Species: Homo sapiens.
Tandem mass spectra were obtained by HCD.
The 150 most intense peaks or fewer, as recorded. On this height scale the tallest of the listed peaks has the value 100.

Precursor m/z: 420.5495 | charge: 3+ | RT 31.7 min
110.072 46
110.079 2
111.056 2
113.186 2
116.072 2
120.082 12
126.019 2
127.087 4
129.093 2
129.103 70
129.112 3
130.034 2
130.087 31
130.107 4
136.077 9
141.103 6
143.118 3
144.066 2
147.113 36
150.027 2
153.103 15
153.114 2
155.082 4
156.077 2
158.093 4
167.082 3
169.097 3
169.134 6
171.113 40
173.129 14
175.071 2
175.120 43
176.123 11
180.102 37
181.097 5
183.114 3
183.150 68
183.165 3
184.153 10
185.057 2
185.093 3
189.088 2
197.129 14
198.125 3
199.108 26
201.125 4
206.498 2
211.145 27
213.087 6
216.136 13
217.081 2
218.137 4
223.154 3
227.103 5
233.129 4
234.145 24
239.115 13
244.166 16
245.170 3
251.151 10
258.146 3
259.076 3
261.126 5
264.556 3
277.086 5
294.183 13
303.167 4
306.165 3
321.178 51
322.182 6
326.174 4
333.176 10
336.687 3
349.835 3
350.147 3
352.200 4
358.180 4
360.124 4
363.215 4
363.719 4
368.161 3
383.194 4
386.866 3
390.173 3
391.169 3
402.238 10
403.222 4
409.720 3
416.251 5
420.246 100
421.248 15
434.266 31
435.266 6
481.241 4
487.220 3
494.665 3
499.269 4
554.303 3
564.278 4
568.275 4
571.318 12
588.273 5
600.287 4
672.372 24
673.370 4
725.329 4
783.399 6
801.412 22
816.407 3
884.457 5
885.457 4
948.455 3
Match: TPLM[+15.9949]ETHLSSK
Estimated probability: 99%
Other candidates: none in contention
Mods: oxidation on M4
Elemental formula: C53H90N14O19S
Matched intensity: 59%
Backbone bonds with an ion: 10 of 10
Taxon: Homo sapiens
Annotated peaks:
  147.113 y1+
  234.145 y2+
  321.178 y3+
  434.266 y4+
  571.318 y5+
  672.372 y6+
  336.687 y6++
  801.412 y7+
  948.455 y8+
  386.866 y10+++
  199.108 b2+
  588.273 b5+
  129.103 y1-H2O+
  130.087 y1-NH3+
  216.136 y2-H2O+
  303.167 y3-H2O+
  416.251 y4-H2O+
  783.399 y7-H2O+
  181.097 b2-H2O+
  294.183 b3-H2O+
  171.113 a2+
  173.129 int LS-CO
  175.071 int SS
  183.114 int LS-H2O
  183.150 int PL-CO
  201.125 int LS
  211.145 int PL
  223.154 int HL-CO
  239.115 int TH
  251.151 int HL
  259.076 int M[+15.9949]E-H2O
  261.126 int LM[+15.9949]
  277.086 int M[+15.9949]E
  350.147 int ETH-H2O
  352.200 int THL
  358.180 int PLM[+15.9949]
  368.161 int ETH
  390.173 int LM[+15.9949]E
  481.241 int ETHL
  725.329 int PLM[+15.9949]ETH
  110.072 imm H
  184.153 int PL-CO isotope
  322.182 y3+ isotope
  435.266 y4+ isotope
  673.370 y6+ isotope